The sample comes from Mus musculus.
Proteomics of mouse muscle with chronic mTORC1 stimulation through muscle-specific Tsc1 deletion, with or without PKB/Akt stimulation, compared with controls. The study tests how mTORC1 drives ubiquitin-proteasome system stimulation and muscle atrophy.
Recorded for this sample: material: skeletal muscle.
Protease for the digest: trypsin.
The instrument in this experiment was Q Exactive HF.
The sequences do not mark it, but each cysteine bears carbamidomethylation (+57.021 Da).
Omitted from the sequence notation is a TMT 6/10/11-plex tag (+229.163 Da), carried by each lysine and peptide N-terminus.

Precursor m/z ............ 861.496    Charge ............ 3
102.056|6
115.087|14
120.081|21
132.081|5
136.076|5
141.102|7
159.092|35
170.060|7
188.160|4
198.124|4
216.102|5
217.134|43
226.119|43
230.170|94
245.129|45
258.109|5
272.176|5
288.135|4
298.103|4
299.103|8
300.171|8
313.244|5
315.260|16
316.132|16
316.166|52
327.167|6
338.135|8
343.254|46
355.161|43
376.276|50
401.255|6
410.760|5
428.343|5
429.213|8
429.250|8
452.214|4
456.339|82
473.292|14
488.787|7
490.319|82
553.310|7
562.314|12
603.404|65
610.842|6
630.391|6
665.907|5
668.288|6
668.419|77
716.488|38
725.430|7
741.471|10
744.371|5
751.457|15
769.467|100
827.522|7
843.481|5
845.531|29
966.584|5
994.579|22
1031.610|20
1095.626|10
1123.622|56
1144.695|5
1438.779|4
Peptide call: ILPDTPQEPFALWEILNK
Confidence: 0.99
Other possibilities: none close
Formula: C117[13C]8H194N24[15N]2O32
Theoretical neutral mass: 2581.4562 Da
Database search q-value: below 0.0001
Taxon: Mus musculus
Observed mass: 2581.466 Da
Order not fixed by the main ion series: P3-D4, P6-Q7, P9-A11
What each peak is:
102.056|6 Imm-E
115.087|14 n/a
120.081|21 Imm-F
132.081|5 n/a
136.076|5 n/a
141.102|7 n/a
159.092|35 Imm-W
170.060|7 n/a
188.160|4 n/a
198.124|4 internal PQ-CO
216.102|5 n/a
217.134|43 internal PF-CO
226.119|43 internal PQ
230.170|94 whole tag
245.129|45 internal PF
258.109|5 internal QE
272.176|5 internal LW-CO
288.135|4 internal WE-CO
298.103|4 n/a
299.103|8 n/a
300.171|8 internal LW
313.244|5 n/a
315.260|16 a1
316.132|16 internal WE
316.166|52 internal PFA
327.167|6 internal TPQ
338.135|8 n/a
343.254|46 b1
355.161|43 internal PQE
376.276|50 y1
401.255|6 n/a
410.760|5 n/a
428.343|5 a2
429.213|8 internal LWE
429.250|8 internal PFAL
452.214|4 internal PQEP
456.339|82 b2
473.292|14 y2-NH3
488.787|7 n/a
490.319|82 y2
553.310|7 n/a
562.314|12 n/a
603.404|65 y3
610.842|6 n/a
630.391|6 n/a
665.907|5 n/a
668.288|6 internal PDTPQE
668.419|77 b4
716.488|38 y4
725.430|7 n/a
741.471|10 a5
744.371|5 internal PFALWE
751.457|15 b5-H2O
769.467|100 b5
827.522|7 y5-H2O
843.481|5 n/a
845.531|29 y5
966.584|5 a7
994.579|22 b7
1031.610|20 y6
1095.626|10 a8
1123.622|56 b8
1144.695|5 y7
1438.779|4 b11